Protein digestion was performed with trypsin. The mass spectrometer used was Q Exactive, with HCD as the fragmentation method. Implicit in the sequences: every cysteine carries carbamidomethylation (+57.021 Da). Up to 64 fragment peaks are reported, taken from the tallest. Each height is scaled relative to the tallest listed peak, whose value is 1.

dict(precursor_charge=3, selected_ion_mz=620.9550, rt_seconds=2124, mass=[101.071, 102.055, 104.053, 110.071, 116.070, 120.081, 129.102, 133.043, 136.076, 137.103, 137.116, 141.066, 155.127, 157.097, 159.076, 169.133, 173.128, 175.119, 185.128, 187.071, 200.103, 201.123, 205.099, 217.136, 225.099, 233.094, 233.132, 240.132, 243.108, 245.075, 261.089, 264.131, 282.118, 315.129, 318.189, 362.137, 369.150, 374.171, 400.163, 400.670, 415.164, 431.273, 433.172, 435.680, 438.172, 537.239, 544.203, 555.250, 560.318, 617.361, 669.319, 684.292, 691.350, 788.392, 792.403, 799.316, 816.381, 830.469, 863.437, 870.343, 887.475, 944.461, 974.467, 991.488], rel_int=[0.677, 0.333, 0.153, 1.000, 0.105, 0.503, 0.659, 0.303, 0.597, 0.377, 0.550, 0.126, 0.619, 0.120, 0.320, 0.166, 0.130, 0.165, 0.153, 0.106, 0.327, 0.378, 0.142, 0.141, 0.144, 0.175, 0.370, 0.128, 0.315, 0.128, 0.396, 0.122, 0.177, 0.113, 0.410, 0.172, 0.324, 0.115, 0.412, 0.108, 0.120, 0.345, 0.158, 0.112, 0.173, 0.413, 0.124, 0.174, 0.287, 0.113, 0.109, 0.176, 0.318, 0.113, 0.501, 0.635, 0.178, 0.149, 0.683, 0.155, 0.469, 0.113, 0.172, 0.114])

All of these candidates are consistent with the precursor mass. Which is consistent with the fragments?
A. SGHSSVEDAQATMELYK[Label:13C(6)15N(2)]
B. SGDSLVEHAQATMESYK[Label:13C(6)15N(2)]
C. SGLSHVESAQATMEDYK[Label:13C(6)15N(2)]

A
Per candidate, the matched b and y ions number 15 for A, 2 for B and 2 for C.

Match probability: 99%
Marked peaks: 101.071 -> Q immonium | 102.055 -> E immonium | 104.053 -> M immonium | 110.071 -> H immonium | 136.076 -> Y immonium | 137.116 -> y1-H2O+ | 155.127 -> y1+ | 159.076 -> internal DA-CO | 187.071 -> internal DA | 200.103 -> internal AQ | 205.099 -> internal TM-CO | 225.099 -> internal HS | 233.094 -> internal TM | 245.075 -> internal ED | 261.089 -> internal ME | 282.118 -> b3+ | 315.129 -> internal DAQ | 318.189 -> y2+ | 362.137 -> internal TME | 369.150 -> b4+ | 374.171 -> internal MEL | 400.163 -> b8++ | 431.273 -> y3+ | 433.172 -> internal ATME | 435.680 -> b9++ | 438.172 -> b5-H2O+ | 537.239 -> b6-H2O+ | 555.250 -> b6+ | 560.318 -> y4+ | 684.292 -> b7+ | 691.350 -> y5+ | 792.403 -> y6+ | 799.316 -> b8+ | 863.437 -> y7+ | 974.467 -> y8-NH3+ | 991.488 -> y8+